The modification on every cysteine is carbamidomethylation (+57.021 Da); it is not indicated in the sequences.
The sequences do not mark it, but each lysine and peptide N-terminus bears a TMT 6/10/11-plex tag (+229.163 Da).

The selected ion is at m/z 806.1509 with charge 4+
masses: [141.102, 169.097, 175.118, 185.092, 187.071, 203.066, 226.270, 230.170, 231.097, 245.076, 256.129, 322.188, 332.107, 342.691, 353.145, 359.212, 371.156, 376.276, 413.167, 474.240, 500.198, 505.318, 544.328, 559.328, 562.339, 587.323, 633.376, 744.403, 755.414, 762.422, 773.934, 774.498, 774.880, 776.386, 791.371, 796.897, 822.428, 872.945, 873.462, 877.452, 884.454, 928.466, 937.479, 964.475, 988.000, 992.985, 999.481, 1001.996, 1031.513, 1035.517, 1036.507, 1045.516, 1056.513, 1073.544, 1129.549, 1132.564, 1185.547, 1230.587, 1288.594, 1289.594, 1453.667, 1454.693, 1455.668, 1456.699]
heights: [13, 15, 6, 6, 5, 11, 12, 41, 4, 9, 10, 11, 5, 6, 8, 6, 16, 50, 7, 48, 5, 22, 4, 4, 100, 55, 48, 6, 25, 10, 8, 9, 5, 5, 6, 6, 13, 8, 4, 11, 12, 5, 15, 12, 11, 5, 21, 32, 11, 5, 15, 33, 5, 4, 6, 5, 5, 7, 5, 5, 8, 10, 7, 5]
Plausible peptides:
  EDLPAEN[Deamidated]GETKTEESPASDEAGEK (confidence 0.99)
Modifications: deamidation on N7; Chemical formula: C126[13C]12H220N29[15N]3O55; Calculated mass: 3220.5715 Da; Explained intensity: 83%; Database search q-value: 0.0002; Protein match: Non-histone chromosomal protein HMG-14 (HMGN1, P05114); Residues: 72-95
Annotation: 141.102 -> int PA-CO, 169.097 -> int PA, 185.092 -> int SP, 187.071 -> int GE, 203.066 -> int SD, 230.170 -> cleaved tag, 231.097 -> int ET, 245.076 -> int EN[Deamidated], 256.129 -> int SPA, 332.107 -> int SDE, 359.212 -> b1, 371.156 -> int PASD, 376.276 -> y1, 413.167 -> int PAEN[Deamidated], 474.240 -> b2, 500.198 -> int PASDE, 505.318 -> y2, 544.328 -> y3-H2O, 559.328 -> a3, 562.339 -> y3, 587.323 -> b3, 633.376 -> y4, 744.403 -> y5-H2O, 755.414 -> b5, 762.422 -> y5, 822.428 -> b11++, 872.945 -> b12++, 877.452 -> y6, 884.454 -> b6, 928.466 -> b13-H2O++, 937.479 -> b13++, 964.475 -> y7, 992.985 -> b14-H2O++, 999.481 -> b7, 1001.996 -> b14++, 1035.517 -> y8, 1036.507 -> b15-H2O++, 1045.516 -> b15++, 1056.513 -> b8, 1129.549 -> b17++, 1132.564 -> y9, 1185.547 -> b9, 1230.587 -> b19++

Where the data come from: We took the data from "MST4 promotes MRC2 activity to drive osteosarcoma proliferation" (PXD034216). The sample was sourced from Homo sapiens. Sample conditions: strain: SaOS-2; material: osteosarcoma cells; tmt mix: MST4 overexpression and empty vector control, three replicates each. Enzymatic digestion was performed using trypsin. For these measurements the instrument was Orbitrap Fusion and fragmentation was done by HCD.